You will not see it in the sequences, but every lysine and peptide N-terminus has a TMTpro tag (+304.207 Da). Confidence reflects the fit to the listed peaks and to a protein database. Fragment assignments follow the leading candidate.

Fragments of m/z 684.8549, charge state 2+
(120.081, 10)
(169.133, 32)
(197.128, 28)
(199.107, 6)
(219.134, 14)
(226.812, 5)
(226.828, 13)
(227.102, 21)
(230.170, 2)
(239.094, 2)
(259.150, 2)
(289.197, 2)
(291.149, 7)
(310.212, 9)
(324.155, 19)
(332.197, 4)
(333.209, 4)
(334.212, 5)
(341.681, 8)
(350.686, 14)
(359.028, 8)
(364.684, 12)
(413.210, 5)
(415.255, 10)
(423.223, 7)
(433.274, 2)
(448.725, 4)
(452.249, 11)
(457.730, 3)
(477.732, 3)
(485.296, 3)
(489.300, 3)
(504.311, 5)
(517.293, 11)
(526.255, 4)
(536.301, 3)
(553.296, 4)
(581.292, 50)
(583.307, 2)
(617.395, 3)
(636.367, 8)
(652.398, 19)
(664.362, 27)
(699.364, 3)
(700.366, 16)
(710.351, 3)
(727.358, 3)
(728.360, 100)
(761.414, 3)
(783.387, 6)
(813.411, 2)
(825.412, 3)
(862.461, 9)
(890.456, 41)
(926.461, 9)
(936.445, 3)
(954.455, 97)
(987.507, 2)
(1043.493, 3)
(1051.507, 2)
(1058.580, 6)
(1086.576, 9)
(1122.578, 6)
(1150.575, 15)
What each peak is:
y2: 219.134
y4: 415.255
b1: 452.249
b2: 581.292
b3: 728.360
b4: 825.412
b5: 954.455
b6: 1051.507
b7: 1150.575
b2-CH4SO: 517.293
b3-CH4SO: 664.362
b3-H2O: 710.351
b4-CH4SO: 761.414
b5-CH4SO: 890.456
b5-H2O: 936.445
b6-CH4SO: 987.507
b7-CH4SO: 1086.576
a2: 553.296
a3: 700.366
a5: 926.461
a7: 1122.578
internal-PV-CO: 169.133
internal-PV: 197.128
internal-PE-CO: 199.107
internal-PE: 227.102
internal-PVI: 310.212
internal-PEP: 324.155
internal-PEPV: 423.223
imm F: 120.081
Putative peptide: M[+15.9949]EFPEPVIS
P(correct): 99%
Elemental formula: C56[13C]7H98N10[15N]2O19S
Calculated monoisotopic mass: 1367.6967 Da
Share of listed intensity explained: 75%
Backbone bonds with an ion: 7 of 8
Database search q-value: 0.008
Precursor neutral mass: 1367.695 Da
Termini: one end was not made by the enzyme

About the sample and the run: The protein sample was treated with trypsin for digestion. The data come from Orbitrap Fusion Lumos.